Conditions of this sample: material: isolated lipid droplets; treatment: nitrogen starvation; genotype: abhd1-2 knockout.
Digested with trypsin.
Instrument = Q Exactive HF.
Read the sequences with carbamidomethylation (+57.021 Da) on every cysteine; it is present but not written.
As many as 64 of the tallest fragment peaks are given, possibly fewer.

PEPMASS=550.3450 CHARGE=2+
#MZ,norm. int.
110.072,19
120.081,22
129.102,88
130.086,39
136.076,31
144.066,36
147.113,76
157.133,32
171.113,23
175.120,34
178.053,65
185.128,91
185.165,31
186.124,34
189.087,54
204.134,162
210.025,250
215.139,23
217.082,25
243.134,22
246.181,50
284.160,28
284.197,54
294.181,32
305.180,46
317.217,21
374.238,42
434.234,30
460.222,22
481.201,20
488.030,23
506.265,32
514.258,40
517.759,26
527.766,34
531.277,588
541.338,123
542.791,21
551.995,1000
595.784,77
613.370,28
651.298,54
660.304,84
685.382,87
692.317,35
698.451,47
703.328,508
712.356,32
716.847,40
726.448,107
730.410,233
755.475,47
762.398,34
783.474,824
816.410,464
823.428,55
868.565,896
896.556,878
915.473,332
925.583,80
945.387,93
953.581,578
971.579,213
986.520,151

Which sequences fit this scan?
LIRETLGLGK (prob. 99%)

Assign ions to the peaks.
ion	m/z
a8+	868.565
b8+	896.556
b7+	783.474
b9+	953.581
y2+	204.134
prec-H2O++	541.338
b6+	726.448
y1-H2O+	129.102
a9+	925.583
y1+	147.113
internal-LGL	284.197
a7+	755.475
a6+	698.451
y4+	374.238
y1-NH3+	130.086
y2-H2O+	186.124
b5+	613.370
y3+	317.217

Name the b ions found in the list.
b5, b6, b7, b8 and b9.

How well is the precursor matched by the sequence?
Calculated m/z 550.3453 implies an error of -0.6 ppm.

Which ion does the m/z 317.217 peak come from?
The peak at m/z 317.217 belongs to y3+, i.e. the last 3 residues (LGK), charge 1+.

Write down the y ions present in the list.
y1, y2, y3 and y4.